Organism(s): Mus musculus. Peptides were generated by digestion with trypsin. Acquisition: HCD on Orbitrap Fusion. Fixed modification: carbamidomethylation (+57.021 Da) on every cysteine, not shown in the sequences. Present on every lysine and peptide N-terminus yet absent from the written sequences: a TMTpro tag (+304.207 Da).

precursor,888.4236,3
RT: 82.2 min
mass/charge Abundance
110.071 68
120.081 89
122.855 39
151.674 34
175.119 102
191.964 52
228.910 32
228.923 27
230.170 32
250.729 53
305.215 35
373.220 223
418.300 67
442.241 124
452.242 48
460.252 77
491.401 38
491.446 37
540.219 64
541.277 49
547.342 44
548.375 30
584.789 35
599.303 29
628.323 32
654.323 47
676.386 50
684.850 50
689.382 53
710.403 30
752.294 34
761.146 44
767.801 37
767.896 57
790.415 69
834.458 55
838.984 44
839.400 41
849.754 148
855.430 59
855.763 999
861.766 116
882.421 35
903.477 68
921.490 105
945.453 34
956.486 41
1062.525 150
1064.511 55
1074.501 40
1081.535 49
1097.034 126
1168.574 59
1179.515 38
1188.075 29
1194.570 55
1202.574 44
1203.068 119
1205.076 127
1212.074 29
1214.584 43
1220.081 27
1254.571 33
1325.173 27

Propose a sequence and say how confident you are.
  LEESASFESLSPSSRPDS(ph)PTR	99%

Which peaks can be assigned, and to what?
{"175.12": "y1", "373.22": "y3", "540.22": "y4", "752.29": "y6", "1179.52": "y10", "418.30": "b1", "547.34": "b2", "676.39": "b3", "834.46": "b5", "921.49": "b6", "956.49": "b15(2+)", "1062.53": "b17(2+)", "442.24": "y4-98", "654.32": "y6-98", "1081.54": "y10-98", "541.28": "y10-98(2+)", "1168.57": "y11-98", "584.79": "y11-98(2+)", "684.85": "y13-98(2+)", "945.45": "y18-98(2+)", "1074.50": "y20-98(2+)", "903.48": "b6-18", "1097.03": "b18-98(2+)", "855.76": "prec-98(3+)", "882.42": "prec-18(3+)", "120.08": "F immonium", "305.22": "whole tag"}

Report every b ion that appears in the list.
b1, b2, b3, b5, b6, b15 and b17.

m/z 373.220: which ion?
The ion y3 accounts for m/z 373.220: the last 3 residues (PTR), charge 1+.

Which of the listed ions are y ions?
y1, y3, y4, y6 and y10.